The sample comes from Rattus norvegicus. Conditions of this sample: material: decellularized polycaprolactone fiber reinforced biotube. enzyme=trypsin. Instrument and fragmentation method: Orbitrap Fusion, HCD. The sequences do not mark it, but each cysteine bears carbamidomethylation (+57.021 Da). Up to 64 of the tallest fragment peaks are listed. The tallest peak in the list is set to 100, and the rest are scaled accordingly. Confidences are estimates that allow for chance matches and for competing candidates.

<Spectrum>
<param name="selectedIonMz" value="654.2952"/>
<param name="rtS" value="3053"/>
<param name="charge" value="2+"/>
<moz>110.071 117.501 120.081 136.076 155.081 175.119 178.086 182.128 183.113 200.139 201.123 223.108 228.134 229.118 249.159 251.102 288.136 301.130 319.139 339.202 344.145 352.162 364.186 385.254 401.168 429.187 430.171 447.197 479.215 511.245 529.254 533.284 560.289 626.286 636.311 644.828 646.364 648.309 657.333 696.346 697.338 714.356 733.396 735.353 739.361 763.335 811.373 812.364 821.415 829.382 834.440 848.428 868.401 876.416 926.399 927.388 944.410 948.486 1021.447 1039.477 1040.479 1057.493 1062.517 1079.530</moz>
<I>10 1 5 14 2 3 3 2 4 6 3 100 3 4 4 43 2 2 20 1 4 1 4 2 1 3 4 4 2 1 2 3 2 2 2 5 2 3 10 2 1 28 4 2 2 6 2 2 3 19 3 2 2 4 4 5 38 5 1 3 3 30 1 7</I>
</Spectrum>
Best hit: SYLDDGPLQHY
Estimated probability: 99%
Mods: none; Chemical formula: C59H82N14O20; Calculated mass: 1306.5830 Da; Precursor mass error: -5.5 ppm; Bonds covered: 8 of 10; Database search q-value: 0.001; Protein's organism: Rattus norvegicus; Specificity: one end was not made by the enzyme; Residues whose order the peaks leave open: S1-Y2, H10-Y11
Peak assignments: [(319.139, "y2 +HY"), (447.197, "y3 +Q"), (560.289, "y4 +L"), (657.333, "y5 +P"), (714.356, "y6 +G"), (829.382, "y7 +D"), (944.410, "y8 +D"), (1057.493, "y9 +L"), (529.254, "y9(2+)"), (251.102, "b2 +SY"), (364.186, "b3 +L"), (479.215, "b4 +D"), (301.130, "y2-H2O"), (429.187, "y3-H2O"), (430.171, "y3-NH3"), (811.373, "y7-H2O"), (812.364, "y7-NH3"), (926.399, "y8-H2O"), (927.388, "y8-NH3"), (1039.477, "y9-H2O"), (223.108, "a2"), (155.081, "int. GP"), (201.123, "int. LD-CO"), (229.118, "int. LD"), (339.202, "int. PLQ"), (344.145, "int. LDD"), (401.168, "int. LDDG"), (110.071, "H immonium"), (136.076, "Y immonium"), (1040.479, "y9-H2O iso1")]